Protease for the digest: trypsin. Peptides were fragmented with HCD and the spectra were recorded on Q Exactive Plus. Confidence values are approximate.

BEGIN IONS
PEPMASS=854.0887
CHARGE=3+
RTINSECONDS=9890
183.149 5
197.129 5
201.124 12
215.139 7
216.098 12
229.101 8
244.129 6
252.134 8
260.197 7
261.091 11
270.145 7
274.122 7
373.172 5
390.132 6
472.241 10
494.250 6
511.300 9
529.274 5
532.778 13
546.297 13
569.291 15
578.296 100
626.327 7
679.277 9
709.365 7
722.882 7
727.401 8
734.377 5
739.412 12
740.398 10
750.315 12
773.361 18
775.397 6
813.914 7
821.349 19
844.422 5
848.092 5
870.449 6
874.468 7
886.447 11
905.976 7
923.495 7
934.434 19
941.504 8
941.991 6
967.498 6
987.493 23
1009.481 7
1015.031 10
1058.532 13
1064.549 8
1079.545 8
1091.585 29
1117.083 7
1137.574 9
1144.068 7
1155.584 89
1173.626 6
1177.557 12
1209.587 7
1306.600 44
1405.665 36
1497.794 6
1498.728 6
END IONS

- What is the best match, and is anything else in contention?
  AAMEEFAAIKDEVPATIM[Oxidation]DNHLK, confident

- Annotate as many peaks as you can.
  y2: 260.197
y4: 511.300
y5: 626.327
y6: 773.361
y7: 886.447
y8: 987.493
y8++: 494.250
y9: 1058.532
y10: 1155.584
y10++: 578.296
y13: 1498.728
y14++: 813.914
y15++: 870.449
y16++: 905.976
y18++: 1015.031
y19++: 1079.545
y20++: 1144.068
y21++: 1209.587
b3: 274.122
b6: 679.277
b7: 750.315
b8: 821.349
b9: 934.434
b11: 1177.557
b12: 1306.600
b13: 1405.665
y6-CH4SO: 709.365
y8-CH4SO: 923.495
y10-CH4SO: 1091.585
y10-H2O: 1137.574
y10-CH4SO++: 546.297
y10-H2O++: 569.291
int. VP: 197.129
int. TI: 215.139
int. KD: 244.129
int. PAT-H2O: 252.134
int. ME: 261.091
int. PAT: 270.145
int. KDE: 373.172
int. MEE: 390.132
int. KDEV: 472.241